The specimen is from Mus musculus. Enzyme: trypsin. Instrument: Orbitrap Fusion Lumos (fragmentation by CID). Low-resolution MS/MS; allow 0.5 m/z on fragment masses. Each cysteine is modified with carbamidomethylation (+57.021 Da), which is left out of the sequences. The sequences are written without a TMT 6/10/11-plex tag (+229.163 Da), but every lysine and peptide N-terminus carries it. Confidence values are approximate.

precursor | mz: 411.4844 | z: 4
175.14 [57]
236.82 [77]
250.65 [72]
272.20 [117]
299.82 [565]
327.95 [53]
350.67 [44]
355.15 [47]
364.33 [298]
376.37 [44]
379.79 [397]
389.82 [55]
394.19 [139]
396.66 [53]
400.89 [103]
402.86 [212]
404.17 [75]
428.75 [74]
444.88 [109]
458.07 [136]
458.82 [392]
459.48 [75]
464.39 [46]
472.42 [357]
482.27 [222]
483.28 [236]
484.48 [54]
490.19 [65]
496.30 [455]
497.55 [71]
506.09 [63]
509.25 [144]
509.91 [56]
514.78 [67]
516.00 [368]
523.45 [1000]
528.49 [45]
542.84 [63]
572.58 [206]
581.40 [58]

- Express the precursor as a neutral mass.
  Mass (neutral) 1641.908 Da, computed as (m/z − 1.00728) × 4.

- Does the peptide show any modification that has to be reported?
  No, there is none to report.

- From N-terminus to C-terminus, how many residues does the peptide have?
  12 amino acid residues.

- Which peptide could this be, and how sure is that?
  1. RNLSSEEVARPR 0.99

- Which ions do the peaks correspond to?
  y1+ 175.14
y2+ 272.20
y5++ 299.82
y6++ 364.33
b5++ 394.19
y7++ 428.75
b10+++ 458.07
b6++ 458.82
y8++ or a2+ 472.42
b2-H2O+ or y4-NH3+ 482.27
b2-NH3+ 483.28
b2-NH3+ 13C 484.48
y9++ 516.00
b7++ 523.45
y10++ 572.58

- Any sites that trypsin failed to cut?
  Missed after R1; count 1.